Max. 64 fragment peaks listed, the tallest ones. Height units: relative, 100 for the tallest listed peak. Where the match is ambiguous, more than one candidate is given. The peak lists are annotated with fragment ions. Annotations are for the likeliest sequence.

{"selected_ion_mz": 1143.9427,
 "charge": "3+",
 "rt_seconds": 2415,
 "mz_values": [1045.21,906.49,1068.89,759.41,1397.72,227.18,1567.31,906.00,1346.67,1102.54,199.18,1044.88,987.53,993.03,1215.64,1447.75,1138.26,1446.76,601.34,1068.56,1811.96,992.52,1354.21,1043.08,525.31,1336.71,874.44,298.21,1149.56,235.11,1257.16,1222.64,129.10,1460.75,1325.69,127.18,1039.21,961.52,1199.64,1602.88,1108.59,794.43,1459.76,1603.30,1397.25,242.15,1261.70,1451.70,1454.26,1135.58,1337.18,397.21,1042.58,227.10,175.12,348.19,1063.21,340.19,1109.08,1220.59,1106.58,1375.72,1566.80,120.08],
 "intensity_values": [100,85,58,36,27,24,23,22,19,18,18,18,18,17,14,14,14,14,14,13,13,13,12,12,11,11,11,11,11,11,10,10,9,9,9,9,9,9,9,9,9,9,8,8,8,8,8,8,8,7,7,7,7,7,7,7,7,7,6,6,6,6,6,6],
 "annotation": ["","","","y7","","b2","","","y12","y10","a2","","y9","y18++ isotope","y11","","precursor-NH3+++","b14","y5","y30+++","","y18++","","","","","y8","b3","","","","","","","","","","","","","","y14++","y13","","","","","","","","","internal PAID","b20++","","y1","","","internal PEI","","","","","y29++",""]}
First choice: IIAPEISGHDATLQPAIDKIMIDLDGTPNKSR (confidence 90%)
PTMs: none
Elemental formula: C149H249N41O49S
Precursor error: +2.6 ppm
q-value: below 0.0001
From protein: Enolase (eno, A0AAX0WI26)
Taxon: Akkermansia muciniphila
Precursor neutral mass: 3428.806 Da
Order taken from the database: P4-Q14, P15-D18, G26-T27, P28-S31

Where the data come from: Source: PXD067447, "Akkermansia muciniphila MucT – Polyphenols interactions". Derived from Akkermansia muciniphila ATCC BAA-835. The sample: strain: MucT (ATCC BAA-835); material: cells; medium: basal medium; treatment: vehicle control; time: 21 h. Cleaved with trypsin. Acquired on Orbitrap Exploris 480 with HCD.